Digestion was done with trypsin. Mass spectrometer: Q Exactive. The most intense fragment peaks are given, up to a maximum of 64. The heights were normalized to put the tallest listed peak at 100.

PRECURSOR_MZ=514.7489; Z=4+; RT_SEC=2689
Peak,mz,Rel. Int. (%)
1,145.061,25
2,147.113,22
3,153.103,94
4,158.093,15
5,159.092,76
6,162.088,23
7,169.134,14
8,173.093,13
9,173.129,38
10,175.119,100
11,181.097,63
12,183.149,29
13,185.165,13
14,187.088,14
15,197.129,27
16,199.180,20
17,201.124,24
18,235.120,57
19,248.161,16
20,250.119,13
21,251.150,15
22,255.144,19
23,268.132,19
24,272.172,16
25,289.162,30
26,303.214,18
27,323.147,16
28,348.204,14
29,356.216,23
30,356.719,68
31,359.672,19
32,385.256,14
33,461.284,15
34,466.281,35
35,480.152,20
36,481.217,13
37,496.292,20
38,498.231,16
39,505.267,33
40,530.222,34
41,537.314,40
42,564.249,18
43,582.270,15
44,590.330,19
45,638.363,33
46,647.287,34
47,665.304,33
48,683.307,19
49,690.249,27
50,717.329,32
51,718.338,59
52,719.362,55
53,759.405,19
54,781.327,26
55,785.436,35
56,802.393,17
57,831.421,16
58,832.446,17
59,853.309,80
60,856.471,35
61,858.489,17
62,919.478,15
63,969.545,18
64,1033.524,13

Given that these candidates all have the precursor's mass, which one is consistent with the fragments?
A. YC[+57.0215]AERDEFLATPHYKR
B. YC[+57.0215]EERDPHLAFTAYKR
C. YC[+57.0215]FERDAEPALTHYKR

Answer: B

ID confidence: near certain, 99%
Ions assigned:
* 175.12 = y1+
* 853.31 = b6+
* 537.31 = y4+
* 856.47 = y7+
* 785.44 = y6+
* 466.28 = y3+
* 530.22 = int. EERD
* 638.36 = y5+
* 303.21 = y2+
* 969.55 = y8+
* 498.23 = int. ERDP
* 158.09 = y1-NH3+
* 348.20 = int. PHL